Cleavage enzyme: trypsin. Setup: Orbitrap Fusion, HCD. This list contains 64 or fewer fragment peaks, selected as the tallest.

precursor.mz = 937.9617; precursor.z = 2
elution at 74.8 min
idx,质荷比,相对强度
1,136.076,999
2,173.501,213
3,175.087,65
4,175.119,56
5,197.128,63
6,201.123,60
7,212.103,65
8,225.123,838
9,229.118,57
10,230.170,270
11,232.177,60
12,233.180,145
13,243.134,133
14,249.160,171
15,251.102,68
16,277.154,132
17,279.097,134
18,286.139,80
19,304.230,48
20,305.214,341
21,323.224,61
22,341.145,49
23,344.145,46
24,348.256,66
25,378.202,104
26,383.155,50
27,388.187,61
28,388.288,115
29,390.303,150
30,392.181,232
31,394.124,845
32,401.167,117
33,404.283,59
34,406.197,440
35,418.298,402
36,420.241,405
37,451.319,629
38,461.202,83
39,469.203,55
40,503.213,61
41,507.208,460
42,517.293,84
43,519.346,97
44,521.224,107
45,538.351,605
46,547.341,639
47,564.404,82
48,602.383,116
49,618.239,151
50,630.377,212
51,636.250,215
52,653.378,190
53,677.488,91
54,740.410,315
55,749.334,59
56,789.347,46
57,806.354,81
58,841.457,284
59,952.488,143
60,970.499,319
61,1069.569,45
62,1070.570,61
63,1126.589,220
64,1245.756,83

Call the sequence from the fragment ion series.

Precursor m/z 937.9617, charge 2+, neutral mass 1873.909 Da.

Here is the y series, read from the C-terminus and starting from water plus a proton (19.018):
y1 451.319: +432.301 = K(+304.21)
y2 538.351: +87.032 = S
y3 653.378: +115.027 = D
y4 740.410: +87.032 = S
y5 841.457: +101.047 = T
y6 970.499: +129.042 = E
y7 1069.569: +99.070 = V
y8 1126.589: +57.020 = G
Beyond the last y ion, up to the whole peptide (MH+): 748.33 = unidentified residues

b ions, from the N-terminus, starting at a proton (1.007):
b2 243.134: +242.127 = a mass that would fit E + L/I
b3 406.197: +163.063 = Y
b4 521.224: +115.027 = D
b5 636.250: +115.026 = D
b6 749.334: +113.084 = L/I
b7 806.354: +57.020 = G

Partial sequence: [242.127 Da]YDDLGVETSDSK[TMTpro]. Mass does not tell L from I, so L stands for either.

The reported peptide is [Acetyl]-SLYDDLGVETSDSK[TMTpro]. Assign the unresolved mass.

The gap of 242.127 is [Acetyl]-SL, calculated 242.127.
Total: 1873.912 Da calculated, 1873.909 Da from the precursor.

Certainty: 0.99
What each peak is: 451.32 [y1 +K[TMTpro]]; 538.35 [y2 +S]; 653.38 [y3 +D]; 740.41 [y4 +S]; 841.46 [y5 +T]; 970.50 [y6 +E]; 1069.57 [y7 +V]; 1126.59 [y8 +G]; 243.13 [b2 +[Acetyl]-SL]; 406.20 [b3 +Y]; 521.22 [b4 +D]; 636.25 [b5 +D]; 749.33 [b6 +L]; 806.35 [b7 +G]; 952.49 [y6-H2O]; 225.12 [b2-H2O]; 388.19 [b3-H2O]; 503.21 [b4-H2O]; 618.24 [b5-H2O]; 378.20 [a3]; 201.12 [internal DL-CO]; 229.12 [internal DL]; 249.16 [internal LY-CO]; 251.10 [internal YD-CO]; 277.15 [internal LY]; 279.10 [internal YD]; 286.14 [internal DLG]; 344.15 [internal DDL]; 392.18 [internal LYD]; 394.12 [internal YDD]; 401.17 [internal DDLG]; 507.21 [internal LYDD]; 136.08 [Imm-Y]; 305.21 [cleaved tag]